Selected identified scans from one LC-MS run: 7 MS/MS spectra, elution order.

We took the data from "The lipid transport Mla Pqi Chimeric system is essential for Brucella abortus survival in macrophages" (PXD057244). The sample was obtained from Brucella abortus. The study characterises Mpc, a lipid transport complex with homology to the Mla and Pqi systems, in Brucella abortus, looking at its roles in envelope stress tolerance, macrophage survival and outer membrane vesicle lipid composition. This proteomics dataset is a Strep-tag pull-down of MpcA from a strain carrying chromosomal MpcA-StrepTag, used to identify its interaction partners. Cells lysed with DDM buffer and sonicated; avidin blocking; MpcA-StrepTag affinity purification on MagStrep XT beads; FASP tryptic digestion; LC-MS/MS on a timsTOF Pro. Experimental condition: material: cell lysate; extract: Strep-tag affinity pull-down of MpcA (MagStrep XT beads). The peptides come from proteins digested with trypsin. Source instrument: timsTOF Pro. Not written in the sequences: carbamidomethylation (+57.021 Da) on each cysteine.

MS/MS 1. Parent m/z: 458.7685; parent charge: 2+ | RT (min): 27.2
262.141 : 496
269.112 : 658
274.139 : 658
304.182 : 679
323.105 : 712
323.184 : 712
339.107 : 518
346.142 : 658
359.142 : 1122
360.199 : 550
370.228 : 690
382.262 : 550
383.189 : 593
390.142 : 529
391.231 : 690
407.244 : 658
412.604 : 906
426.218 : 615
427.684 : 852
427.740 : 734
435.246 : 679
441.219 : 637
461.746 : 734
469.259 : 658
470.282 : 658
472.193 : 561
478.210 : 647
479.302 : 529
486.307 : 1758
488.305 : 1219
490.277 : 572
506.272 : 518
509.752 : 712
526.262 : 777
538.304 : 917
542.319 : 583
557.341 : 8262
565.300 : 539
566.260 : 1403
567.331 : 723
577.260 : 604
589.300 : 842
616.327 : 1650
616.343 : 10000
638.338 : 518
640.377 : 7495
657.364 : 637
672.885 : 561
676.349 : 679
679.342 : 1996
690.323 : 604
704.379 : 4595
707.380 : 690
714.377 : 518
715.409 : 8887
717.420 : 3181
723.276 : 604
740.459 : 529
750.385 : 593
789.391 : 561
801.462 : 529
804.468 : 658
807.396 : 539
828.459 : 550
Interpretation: IVM(ox)APLTR (highly likely, 90%)
Backbone bonds with an ion: 3 of 7
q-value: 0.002
Protein match: Oxidoreductase, FMN-binding (BruAb2_0331, Q579C2)
Protein's organism: Brucella abortus
Neutral mass: 915.522 Da
Assignments:
262.141 : 496 [unassigned]
269.112 : 658 [unassigned]
274.139 : 658 [unassigned]
304.182 : 679 [unassigned]
323.105 : 712 [unassigned]
323.184 : 712 [unassigned]
339.107 : 518 [unassigned]
346.142 : 658 [unassigned]
359.142 : 1122 [unassigned]
360.199 : 550 [b(3)]
370.228 : 690 [unassigned]
382.262 : 550 [unassigned]
383.189 : 593 [unassigned]
390.142 : 529 [unassigned]
391.231 : 690 [unassigned]
407.244 : 658 [unassigned]
412.604 : 906 [unassigned]
426.218 : 615 [unassigned]
427.684 : 852 [unassigned]
427.740 : 734 [unassigned]
435.246 : 679 [unassigned]
441.219 : 637 [unassigned]
461.746 : 734 [unassigned]
469.259 : 658 [unassigned]
470.282 : 658 [unassigned]
472.193 : 561 [unassigned]
478.210 : 647 [unassigned]
479.302 : 529 [unassigned]
486.307 : 1758 [y(4)]
488.305 : 1219 [unassigned]
490.277 : 572 [unassigned]
506.272 : 518 [unassigned]
509.752 : 712 [unassigned]
526.262 : 777 [unassigned]
538.304 : 917 [unassigned]
542.319 : 583 [unassigned]
557.341 : 8262 [y(5)]
565.300 : 539 [unassigned]
566.260 : 1403 [unassigned]
567.331 : 723 [unassigned]
577.260 : 604 [unassigned]
589.300 : 842 [unassigned]
616.327 : 1650 [unassigned]
616.343 : 10000 [unassigned]
638.338 : 518 [unassigned]
640.377 : 7495 [y(6)-CH4SO]
657.364 : 637 [unassigned]
672.885 : 561 [unassigned]
676.349 : 679 [unassigned]
679.342 : 1996 [unassigned]
690.323 : 604 [unassigned]
704.379 : 4595 [y(6)]
707.380 : 690 [unassigned]
714.377 : 518 [unassigned]
715.409 : 8887 [unassigned]
717.420 : 3181 [unassigned]
723.276 : 604 [unassigned]
740.459 : 529 [unassigned]
750.385 : 593 [unassigned]
789.391 : 561 [unassigned]
801.462 : 529 [unassigned]
804.468 : 658 [unassigned]
807.396 : 539 [unassigned]
828.459 : 550 [unassigned]

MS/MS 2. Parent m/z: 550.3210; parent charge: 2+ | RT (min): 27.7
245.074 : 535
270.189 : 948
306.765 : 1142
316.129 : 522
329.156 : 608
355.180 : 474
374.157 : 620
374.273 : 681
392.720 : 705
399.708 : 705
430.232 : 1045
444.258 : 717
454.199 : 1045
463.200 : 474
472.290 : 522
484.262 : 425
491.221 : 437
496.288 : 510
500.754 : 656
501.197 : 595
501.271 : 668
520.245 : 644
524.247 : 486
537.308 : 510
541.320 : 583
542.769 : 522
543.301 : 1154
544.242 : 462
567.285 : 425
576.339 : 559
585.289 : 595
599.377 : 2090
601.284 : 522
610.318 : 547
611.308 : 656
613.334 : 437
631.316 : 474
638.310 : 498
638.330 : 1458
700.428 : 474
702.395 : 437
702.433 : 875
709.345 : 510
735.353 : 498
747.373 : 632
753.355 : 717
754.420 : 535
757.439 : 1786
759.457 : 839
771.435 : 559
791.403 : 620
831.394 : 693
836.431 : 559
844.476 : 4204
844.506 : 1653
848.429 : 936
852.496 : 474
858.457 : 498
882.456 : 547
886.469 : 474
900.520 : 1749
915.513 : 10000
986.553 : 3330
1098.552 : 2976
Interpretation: IAASGTPELLK (almost certain, 99%)
Backbone bonds with an ion: 6 of 10
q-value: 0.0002
Protein match: 5-hydroxyisourate hydrolase (BruAb1_0530, Q57EL5)
Protein's organism: Brucella abortus
Neutral mass: 1098.627 Da
Assignments:
245.074 : 535 [unassigned]
270.189 : 948 [unassigned]
306.765 : 1142 [unassigned]
316.129 : 522 [unassigned]
329.156 : 608 [unassigned]
355.180 : 474 [unassigned]
374.157 : 620 [unassigned]
374.273 : 681 [unassigned]
392.720 : 705 [unassigned]
399.708 : 705 [unassigned]
430.232 : 1045 [unassigned]
444.258 : 717 [unassigned]
454.199 : 1045 [unassigned]
463.200 : 474 [unassigned]
472.290 : 522 [unassigned]
484.262 : 425 [unassigned]
491.221 : 437 [unassigned]
496.288 : 510 [unassigned]
500.754 : 656 [unassigned]
501.197 : 595 [unassigned]
501.271 : 668 [b(6)]
520.245 : 644 [unassigned]
524.247 : 486 [unassigned]
537.308 : 510 [unassigned]
541.320 : 583 [prec-H2O^2+]
542.769 : 522 [unassigned]
543.301 : 1154 [unassigned]
544.242 : 462 [unassigned]
567.285 : 425 [unassigned]
576.339 : 559 [unassigned]
585.289 : 595 [unassigned]
599.377 : 2090 [y(5)]
601.284 : 522 [unassigned]
610.318 : 547 [unassigned]
611.308 : 656 [unassigned]
613.334 : 437 [unassigned]
631.316 : 474 [unassigned]
638.310 : 498 [unassigned]
638.330 : 1458 [unassigned]
700.428 : 474 [y(6)]
702.395 : 437 [unassigned]
702.433 : 875 [unassigned]
709.345 : 510 [b(8)-H2O]
735.353 : 498 [unassigned]
747.373 : 632 [unassigned]
753.355 : 717 [unassigned]
754.420 : 535 [unassigned]
757.439 : 1786 [y(7)]
759.457 : 839 [unassigned]
771.435 : 559 [unassigned]
791.403 : 620 [unassigned]
831.394 : 693 [unassigned]
836.431 : 559 [unassigned]
844.476 : 4204 [y(8)]
844.506 : 1653 [unassigned]
848.429 : 936 [unassigned]
852.496 : 474 [unassigned]
858.457 : 498 [unassigned]
882.456 : 547 [unassigned]
886.469 : 474 [unassigned]
900.520 : 1749 [unassigned]
915.513 : 10000 [y(9)]
986.553 : 3330 [y(10)]
1098.552 : 2976 [unassigned]

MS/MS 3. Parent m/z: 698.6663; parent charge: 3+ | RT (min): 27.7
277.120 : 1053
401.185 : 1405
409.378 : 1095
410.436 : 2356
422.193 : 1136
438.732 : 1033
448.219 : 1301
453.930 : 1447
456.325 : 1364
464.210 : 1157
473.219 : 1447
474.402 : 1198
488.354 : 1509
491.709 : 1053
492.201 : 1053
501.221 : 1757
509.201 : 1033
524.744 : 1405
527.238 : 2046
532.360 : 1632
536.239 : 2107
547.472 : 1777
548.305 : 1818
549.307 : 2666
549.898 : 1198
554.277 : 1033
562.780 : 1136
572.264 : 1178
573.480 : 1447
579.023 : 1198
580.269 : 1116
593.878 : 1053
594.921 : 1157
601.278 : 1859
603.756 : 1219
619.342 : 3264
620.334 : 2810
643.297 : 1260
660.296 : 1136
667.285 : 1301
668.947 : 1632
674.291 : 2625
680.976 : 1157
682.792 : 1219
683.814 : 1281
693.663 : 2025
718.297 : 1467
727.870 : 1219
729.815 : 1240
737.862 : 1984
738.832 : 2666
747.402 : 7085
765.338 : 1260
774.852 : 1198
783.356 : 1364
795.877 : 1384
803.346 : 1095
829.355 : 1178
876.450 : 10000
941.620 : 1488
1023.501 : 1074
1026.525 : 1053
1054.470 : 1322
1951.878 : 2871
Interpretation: AAALCHSGMATFEQAGVSASK (highly likely, 90%)
Backbone bonds with an ion: 7 of 20
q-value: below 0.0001
Protein match: Nicotinate-nucleotide--dimethylbenzimidazole phosphoribosyltransferase (cobT, Q57DN9)
Protein's organism: Brucella abortus
Neutral mass: 2092.977 Da
Assignments:
277.120 : 1053 [unassigned]
401.185 : 1405 [unassigned]
409.378 : 1095 [unassigned]
410.436 : 2356 [unassigned]
422.193 : 1136 [unassigned]
438.732 : 1033 [y(9)^2+]
448.219 : 1301 [unassigned]
453.930 : 1447 [unassigned]
456.325 : 1364 [unassigned]
464.210 : 1157 [unassigned]
473.219 : 1447 [unassigned]
474.402 : 1198 [unassigned]
488.354 : 1509 [unassigned]
491.709 : 1053 [unassigned]
492.201 : 1053 [unassigned]
501.221 : 1757 [unassigned]
509.201 : 1033 [unassigned]
524.744 : 1405 [unassigned]
527.238 : 2046 [b(11)-H2O^2+]
532.360 : 1632 [unassigned]
536.239 : 2107 [b(11)^2+]
547.472 : 1777 [unassigned]
548.305 : 1818 [y(6)]
549.307 : 2666 [unassigned]
549.898 : 1198 [unassigned]
554.277 : 1033 [y(11)-NH3^2+]
562.780 : 1136 [y(11)^2+]
572.264 : 1178 [unassigned]
573.480 : 1447 [unassigned]
579.023 : 1198 [unassigned]
580.269 : 1116 [unassigned]
593.878 : 1053 [unassigned]
594.921 : 1157 [unassigned]
601.278 : 1859 [unassigned]
603.756 : 1219 [unassigned]
619.342 : 3264 [y(7)]
620.334 : 2810 [unassigned]
643.297 : 1260 [unassigned]
660.296 : 1136 [unassigned]
667.285 : 1301 [unassigned]
668.947 : 1632 [unassigned]
674.291 : 2625 [b(13)^2+]
680.976 : 1157 [unassigned]
682.792 : 1219 [unassigned]
683.814 : 1281 [y(14)-NH3^2+]
693.663 : 2025 [unassigned]
718.297 : 1467 [unassigned]
727.870 : 1219 [unassigned]
729.815 : 1240 [b(14)-NH3^2+]
737.862 : 1984 [unassigned]
738.832 : 2666 [unassigned]
747.402 : 7085 [y(8)]
765.338 : 1260 [b(15)-NH3^2+]
774.852 : 1198 [unassigned]
783.356 : 1364 [unassigned]
795.877 : 1384 [y(16)-NH3^2+]
803.346 : 1095 [unassigned]
829.355 : 1178 [unassigned]
876.450 : 10000 [y(9)]
941.620 : 1488 [unassigned]
1023.501 : 1074 [y(10)]
1026.525 : 1053 [unassigned]
1054.470 : 1322 [unassigned]
1951.878 : 2871 [y(19)]

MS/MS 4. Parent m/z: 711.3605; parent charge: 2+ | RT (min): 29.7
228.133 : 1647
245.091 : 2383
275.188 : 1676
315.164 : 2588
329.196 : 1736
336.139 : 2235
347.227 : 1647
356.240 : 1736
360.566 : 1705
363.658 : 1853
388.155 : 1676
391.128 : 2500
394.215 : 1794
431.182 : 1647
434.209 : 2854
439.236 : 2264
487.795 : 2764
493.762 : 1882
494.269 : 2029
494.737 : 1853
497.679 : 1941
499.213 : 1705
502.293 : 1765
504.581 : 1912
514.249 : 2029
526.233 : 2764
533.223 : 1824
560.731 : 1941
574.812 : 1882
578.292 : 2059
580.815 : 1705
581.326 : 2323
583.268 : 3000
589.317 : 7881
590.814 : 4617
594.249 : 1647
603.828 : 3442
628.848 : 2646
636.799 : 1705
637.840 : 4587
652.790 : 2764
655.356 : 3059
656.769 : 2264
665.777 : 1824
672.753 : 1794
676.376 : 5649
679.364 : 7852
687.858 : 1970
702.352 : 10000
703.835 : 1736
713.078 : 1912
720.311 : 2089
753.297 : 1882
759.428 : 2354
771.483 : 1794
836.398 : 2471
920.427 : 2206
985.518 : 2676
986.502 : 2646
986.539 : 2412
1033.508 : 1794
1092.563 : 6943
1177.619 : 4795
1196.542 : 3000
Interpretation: M(ox)PPGTYGTVVEVR (highly likely, 90%)
Backbone bonds with an ion: 5 of 12
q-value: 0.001
Protein match: DNA-directed RNA polymerase subunit beta (rpoB, Q57CP8)
Protein's organism: Brucella abortus
Neutral mass: 1420.706 Da
Assignments:
228.133 : 1647 [unassigned]
245.091 : 2383 [b(2)]
275.188 : 1676 [unassigned]
315.164 : 2588 [unassigned]
329.196 : 1736 [unassigned]
336.139 : 2235 [unassigned]
347.227 : 1647 [unassigned]
356.240 : 1736 [unassigned]
360.566 : 1705 [unassigned]
363.658 : 1853 [unassigned]
388.155 : 1676 [unassigned]
391.128 : 2500 [unassigned]
394.215 : 1794 [unassigned]
431.182 : 1647 [unassigned]
434.209 : 2854 [unassigned]
439.236 : 2264 [unassigned]
487.795 : 2764 [unassigned]
493.762 : 1882 [unassigned]
494.269 : 2029 [unassigned]
494.737 : 1853 [unassigned]
497.679 : 1941 [unassigned]
499.213 : 1705 [unassigned]
502.293 : 1765 [y(4)]
504.581 : 1912 [unassigned]
514.249 : 2029 [unassigned]
526.233 : 2764 [unassigned]
533.223 : 1824 [unassigned]
560.731 : 1941 [unassigned]
574.812 : 1882 [unassigned]
578.292 : 2059 [unassigned]
580.815 : 1705 [unassigned]
581.326 : 2323 [unassigned]
583.268 : 3000 [unassigned]
589.317 : 7881 [y(11)^2+]
590.814 : 4617 [unassigned]
594.249 : 1647 [unassigned]
603.828 : 3442 [unassigned]
628.848 : 2646 [y(12)-H2O^2+]
636.799 : 1705 [unassigned]
637.840 : 4587 [y(12)^2+]
652.790 : 2764 [unassigned]
655.356 : 3059 [unassigned]
656.769 : 2264 [unassigned]
665.777 : 1824 [unassigned]
672.753 : 1794 [unassigned]
676.376 : 5649 [unassigned]
679.364 : 7852 [unassigned]
687.858 : 1970 [unassigned]
702.352 : 10000 [prec-H2O^2+]
703.835 : 1736 [unassigned]
713.078 : 1912 [unassigned]
720.311 : 2089 [b(7)]
753.297 : 1882 [unassigned]
759.428 : 2354 [y(7)]
771.483 : 1794 [unassigned]
836.398 : 2471 [unassigned]
920.427 : 2206 [b(9)]
985.518 : 2676 [unassigned]
986.502 : 2646 [unassigned]
986.539 : 2412 [unassigned]
1033.508 : 1794 [unassigned]
1092.563 : 6943 [unassigned]
1177.619 : 4795 [y(11)]
1196.542 : 3000 [unassigned]

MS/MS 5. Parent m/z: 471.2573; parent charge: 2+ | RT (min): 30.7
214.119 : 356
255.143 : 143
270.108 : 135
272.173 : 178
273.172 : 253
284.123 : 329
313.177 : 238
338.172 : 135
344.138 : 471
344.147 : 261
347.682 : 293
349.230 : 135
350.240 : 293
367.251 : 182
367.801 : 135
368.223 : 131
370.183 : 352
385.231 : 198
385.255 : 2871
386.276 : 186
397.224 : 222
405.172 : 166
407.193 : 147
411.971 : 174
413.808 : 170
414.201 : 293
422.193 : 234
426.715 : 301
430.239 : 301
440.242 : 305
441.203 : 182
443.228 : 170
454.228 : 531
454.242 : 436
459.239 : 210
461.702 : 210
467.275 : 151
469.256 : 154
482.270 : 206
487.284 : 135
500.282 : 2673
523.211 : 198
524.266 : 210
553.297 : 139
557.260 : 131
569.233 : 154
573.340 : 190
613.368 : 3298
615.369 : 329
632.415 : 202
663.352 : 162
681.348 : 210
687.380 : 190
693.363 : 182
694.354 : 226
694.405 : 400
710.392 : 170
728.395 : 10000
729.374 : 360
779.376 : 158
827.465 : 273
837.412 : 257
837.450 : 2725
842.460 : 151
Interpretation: NVDLDLPR (almost certain, 99%)
Backbone bonds with an ion: 6 of 7
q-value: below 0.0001
Protein match: UvrABC system protein A (uvrA, P0C0Z2)
Protein's organism: Brucella abortus
Neutral mass: 940.500 Da
Assignments:
214.119 : 356 [b(2)]
255.143 : 143 [y(2)-NH3]
270.108 : 135 [unassigned]
272.173 : 178 [y(2)]
273.172 : 253 [unassigned]
284.123 : 329 [unassigned]
313.177 : 238 [unassigned]
338.172 : 135 [unassigned]
344.138 : 471 [unassigned]
344.147 : 261 [internal DLD]
347.682 : 293 [unassigned]
349.230 : 135 [unassigned]
350.240 : 293 [unassigned]
367.251 : 182 [unassigned]
367.801 : 135 [unassigned]
368.223 : 131 [unassigned]
370.183 : 352 [unassigned]
385.231 : 198 [unassigned]
385.255 : 2871 [y(3)]
386.276 : 186 [unassigned]
397.224 : 222 [unassigned]
405.172 : 166 [unassigned]
407.193 : 147 [unassigned]
411.971 : 174 [unassigned]
413.808 : 170 [unassigned]
414.201 : 293 [unassigned]
422.193 : 234 [unassigned]
426.715 : 301 [unassigned]
430.239 : 301 [unassigned]
440.242 : 305 [unassigned]
441.203 : 182 [unassigned]
443.228 : 170 [unassigned]
454.228 : 531 [unassigned]
454.242 : 436 [unassigned]
459.239 : 210 [unassigned]
461.702 : 210 [unassigned]
467.275 : 151 [unassigned]
469.256 : 154 [unassigned]
482.270 : 206 [y(4)-H2O]
487.284 : 135 [unassigned]
500.282 : 2673 [y(4)]
523.211 : 198 [unassigned]
524.266 : 210 [unassigned]
553.297 : 139 [unassigned]
557.260 : 131 [b(5)]
569.233 : 154 [unassigned]
573.340 : 190 [unassigned]
613.368 : 3298 [y(5)]
615.369 : 329 [unassigned]
632.415 : 202 [unassigned]
663.352 : 162 [unassigned]
681.348 : 210 [unassigned]
687.380 : 190 [unassigned]
693.363 : 182 [unassigned]
694.354 : 226 [unassigned]
694.405 : 400 [unassigned]
710.392 : 170 [y(6)-H2O]
728.395 : 10000 [y(6)]
729.374 : 360 [unassigned]
779.376 : 158 [unassigned]
827.465 : 273 [y(7)]
837.412 : 257 [unassigned]
837.450 : 2725 [unassigned]
842.460 : 151 [unassigned]

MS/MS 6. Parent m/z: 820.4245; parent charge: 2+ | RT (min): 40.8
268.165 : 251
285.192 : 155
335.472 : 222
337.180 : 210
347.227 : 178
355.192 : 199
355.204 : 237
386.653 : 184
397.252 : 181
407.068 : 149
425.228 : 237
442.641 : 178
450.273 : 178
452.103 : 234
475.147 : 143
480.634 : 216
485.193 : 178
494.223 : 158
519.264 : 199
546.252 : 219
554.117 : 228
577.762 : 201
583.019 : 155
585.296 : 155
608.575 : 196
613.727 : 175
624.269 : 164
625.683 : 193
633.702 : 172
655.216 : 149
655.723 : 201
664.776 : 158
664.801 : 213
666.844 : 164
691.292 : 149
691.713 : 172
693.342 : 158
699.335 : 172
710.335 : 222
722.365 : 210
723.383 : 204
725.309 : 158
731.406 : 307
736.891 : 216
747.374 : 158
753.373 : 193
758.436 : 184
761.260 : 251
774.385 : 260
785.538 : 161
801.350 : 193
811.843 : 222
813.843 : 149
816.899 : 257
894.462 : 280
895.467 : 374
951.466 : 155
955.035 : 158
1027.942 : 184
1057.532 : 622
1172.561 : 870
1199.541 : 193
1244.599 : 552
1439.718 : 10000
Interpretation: SIPVADYYDGLALSR (highly likely, 90%)
Backbone bonds with an ion: 5 of 14
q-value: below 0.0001
Protein match: Uncharacterized protein (BruAb1_1798, Q57B70)
Protein's organism: Brucella abortus
Neutral mass: 1638.834 Da
Assignments:
268.165 : 251 [internal PVA]
285.192 : 155 [unassigned]
335.472 : 222 [unassigned]
337.180 : 210 [unassigned]
347.227 : 178 [unassigned]
355.192 : 199 [unassigned]
355.204 : 237 [unassigned]
386.653 : 184 [unassigned]
397.252 : 181 [unassigned]
407.068 : 149 [unassigned]
425.228 : 237 [unassigned]
442.641 : 178 [unassigned]
450.273 : 178 [b(5)-H2O]
452.103 : 234 [unassigned]
475.147 : 143 [unassigned]
480.634 : 216 [unassigned]
485.193 : 178 [unassigned]
494.223 : 158 [unassigned]
519.264 : 199 [unassigned]
546.252 : 219 [unassigned]
554.117 : 228 [unassigned]
577.762 : 201 [unassigned]
583.019 : 155 [unassigned]
585.296 : 155 [unassigned]
608.575 : 196 [unassigned]
613.727 : 175 [unassigned]
624.269 : 164 [unassigned]
625.683 : 193 [unassigned]
633.702 : 172 [unassigned]
655.216 : 149 [unassigned]
655.723 : 201 [unassigned]
664.776 : 158 [unassigned]
664.801 : 213 [unassigned]
666.844 : 164 [unassigned]
691.292 : 149 [unassigned]
691.713 : 172 [unassigned]
693.342 : 158 [unassigned]
699.335 : 172 [unassigned]
710.335 : 222 [unassigned]
722.365 : 210 [unassigned]
723.383 : 204 [unassigned]
725.309 : 158 [unassigned]
731.406 : 307 [y(7)]
736.891 : 216 [unassigned]
747.374 : 158 [unassigned]
753.373 : 193 [unassigned]
758.436 : 184 [unassigned]
761.260 : 251 [unassigned]
774.385 : 260 [unassigned]
785.538 : 161 [unassigned]
801.350 : 193 [unassigned]
811.843 : 222 [unassigned]
813.843 : 149 [unassigned]
816.899 : 257 [unassigned]
894.462 : 280 [y(8)]
895.467 : 374 [unassigned]
951.466 : 155 [unassigned]
955.035 : 158 [unassigned]
1027.942 : 184 [unassigned]
1057.532 : 622 [y(9)]
1172.561 : 870 [y(10)]
1199.541 : 193 [unassigned]
1244.599 : 552 [unassigned]
1439.718 : 10000 [y(13)]

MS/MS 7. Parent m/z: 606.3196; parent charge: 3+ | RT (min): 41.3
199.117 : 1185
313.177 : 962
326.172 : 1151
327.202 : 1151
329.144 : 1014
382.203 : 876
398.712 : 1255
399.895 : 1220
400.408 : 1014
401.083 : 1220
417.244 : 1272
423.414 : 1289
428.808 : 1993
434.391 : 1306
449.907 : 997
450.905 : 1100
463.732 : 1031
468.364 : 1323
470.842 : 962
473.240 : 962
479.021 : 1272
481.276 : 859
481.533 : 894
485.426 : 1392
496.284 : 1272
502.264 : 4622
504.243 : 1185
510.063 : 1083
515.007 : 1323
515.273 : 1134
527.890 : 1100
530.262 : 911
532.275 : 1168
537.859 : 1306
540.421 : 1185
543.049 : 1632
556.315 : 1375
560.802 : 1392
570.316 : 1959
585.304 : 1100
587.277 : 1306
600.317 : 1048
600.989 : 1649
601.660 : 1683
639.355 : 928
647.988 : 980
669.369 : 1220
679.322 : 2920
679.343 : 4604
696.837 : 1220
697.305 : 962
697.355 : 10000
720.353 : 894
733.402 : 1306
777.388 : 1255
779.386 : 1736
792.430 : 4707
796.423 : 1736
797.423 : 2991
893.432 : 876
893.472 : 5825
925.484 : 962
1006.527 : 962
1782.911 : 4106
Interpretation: VKDPEGAVQTLFDNVGK (highly likely, 90%)
Backbone bonds with an ion: 7 of 16
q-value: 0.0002
Protein match: enoyl-CoA hydratase (fadB, Q578S1)
Protein's organism: Brucella abortus
Neutral mass: 1815.937 Da
Assignments:
199.117 : 1185 [unassigned]
313.177 : 962 [unassigned]
326.172 : 1151 [b(3)-NH3]
327.202 : 1151 [unassigned]
329.144 : 1014 [internal DNV]
382.203 : 876 [unassigned]
398.712 : 1255 [b(8)^2+]
399.895 : 1220 [unassigned]
400.408 : 1014 [unassigned]
401.083 : 1220 [unassigned]
417.244 : 1272 [y(4)]
423.414 : 1289 [unassigned]
428.808 : 1993 [unassigned]
434.391 : 1306 [unassigned]
449.907 : 997 [unassigned]
450.905 : 1100 [unassigned]
463.732 : 1031 [unassigned]
468.364 : 1323 [unassigned]
470.842 : 962 [unassigned]
473.240 : 962 [unassigned]
479.021 : 1272 [unassigned]
481.276 : 859 [unassigned]
481.533 : 894 [unassigned]
485.426 : 1392 [unassigned]
496.284 : 1272 [unassigned]
502.264 : 4622 [y(9)-H2O^2+]
504.243 : 1185 [unassigned]
510.063 : 1083 [unassigned]
515.007 : 1323 [unassigned]
515.273 : 1134 [unassigned]
527.890 : 1100 [unassigned]
530.262 : 911 [unassigned]
532.275 : 1168 [y(5)]
537.859 : 1306 [unassigned]
540.421 : 1185 [unassigned]
543.049 : 1632 [unassigned]
556.315 : 1375 [unassigned]
560.802 : 1392 [y(10)^2+]
570.316 : 1959 [unassigned]
585.304 : 1100 [unassigned]
587.277 : 1306 [unassigned]
600.317 : 1048 [prec-H2O^3+]
600.989 : 1649 [unassigned]
601.660 : 1683 [unassigned]
639.355 : 928 [unassigned]
647.988 : 980 [unassigned]
669.369 : 1220 [unassigned]
679.322 : 2920 [unassigned]
679.343 : 4604 [y(6)]
696.837 : 1220 [unassigned]
697.305 : 962 [unassigned]
697.355 : 10000 [b(7)]
720.353 : 894 [unassigned]
733.402 : 1306 [unassigned]
777.388 : 1255 [unassigned]
779.386 : 1736 [b(8)-NH3]
792.430 : 4707 [y(7)]
796.423 : 1736 [b(8)]
797.423 : 2991 [unassigned]
893.432 : 876 [unassigned]
893.472 : 5825 [y(8)]
925.484 : 962 [unassigned]
1006.527 : 962 [unassigned]
1782.911 : 4106 [unassigned]